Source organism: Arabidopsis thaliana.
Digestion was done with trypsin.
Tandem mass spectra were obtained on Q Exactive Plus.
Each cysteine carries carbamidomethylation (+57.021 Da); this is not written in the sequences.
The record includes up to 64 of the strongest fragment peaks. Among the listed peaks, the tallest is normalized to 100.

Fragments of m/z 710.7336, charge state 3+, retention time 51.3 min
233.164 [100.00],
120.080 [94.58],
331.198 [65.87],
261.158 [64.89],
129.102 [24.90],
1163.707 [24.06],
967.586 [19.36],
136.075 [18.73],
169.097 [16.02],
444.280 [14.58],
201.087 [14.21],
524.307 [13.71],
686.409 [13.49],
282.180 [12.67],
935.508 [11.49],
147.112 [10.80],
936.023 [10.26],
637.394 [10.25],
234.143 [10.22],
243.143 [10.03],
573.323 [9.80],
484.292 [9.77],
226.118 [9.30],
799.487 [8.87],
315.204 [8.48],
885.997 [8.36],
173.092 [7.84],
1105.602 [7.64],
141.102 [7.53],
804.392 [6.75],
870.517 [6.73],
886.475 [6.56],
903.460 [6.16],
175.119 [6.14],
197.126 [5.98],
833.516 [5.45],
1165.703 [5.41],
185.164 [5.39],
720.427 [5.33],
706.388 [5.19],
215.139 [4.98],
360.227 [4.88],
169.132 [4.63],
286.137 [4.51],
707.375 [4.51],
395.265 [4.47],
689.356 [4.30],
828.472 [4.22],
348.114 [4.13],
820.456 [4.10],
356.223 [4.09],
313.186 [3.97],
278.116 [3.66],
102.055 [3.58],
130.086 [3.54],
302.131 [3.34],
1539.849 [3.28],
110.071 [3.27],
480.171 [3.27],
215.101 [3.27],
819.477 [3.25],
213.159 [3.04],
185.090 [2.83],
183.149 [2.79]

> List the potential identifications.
{"FLVDSYNKPVPAILEIPSK": "99%"}

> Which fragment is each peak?
102.055 (imm. E) | 120.080 (imm. F) | 129.102 (y1-18) | 130.086 (y1-17) | 136.075 (imm. Y) | 141.102 (int(PA-28)) | 147.112 (y1) | 169.097 (int(PA)) | 169.132 (int(PV-28)) | 185.090 (int(PS)) | 185.164 (int(LV-28)) | 197.126 (int(PV)) | 213.159 (int(LV)) | 215.101 (int(VD)) | 233.164 (a2) | 234.143 (y2) | 243.143 (int(NK)) | 261.158 (b2) | 282.180 (int(PAI)) | 302.131 (int(VDS)) | 313.186 (y3-18) | 331.198 (y3) | 360.227 (b3) | 395.265 (int(PAIL)) | 444.280 (y4) | 480.171 (int(DSYN)) | 484.292 (y9^2) | 524.307 (int(PAILE)) | 573.323 (y5) | 637.394 (y12-18^2) | 686.409 (y6) | 799.487 (y7) | 819.477 (y15-18^2) | 828.472 (y15^2) | 870.517 (y8) | 885.997 (y16^2) | 935.508 (y17^2) | 967.586 (y9) | 1163.707 (y11) | 1539.849 (b14-18)

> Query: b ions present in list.
b2 and b3.